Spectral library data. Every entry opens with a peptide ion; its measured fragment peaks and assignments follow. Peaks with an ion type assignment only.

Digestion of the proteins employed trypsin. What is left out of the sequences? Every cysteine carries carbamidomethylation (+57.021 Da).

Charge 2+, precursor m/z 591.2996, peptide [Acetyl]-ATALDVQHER
175.116 23 y1
197.091 50 b2-H2O
215.103 49 b2
268.128 55 b3-H2O
286.141 96 b3
300.156 22 int ALD
399.231 24 b4
401.201 18 int TALD
424.193 17 y3-NH3
441.219 37 y3
484.250 15 y8^2
569.283 33 y4
668.350 56 y5
766.347 26 y6-NH3
783.371 100 y6
878.451 15 b8
896.460 19 y7
1068.542 30 y9
How sure: very high, 99%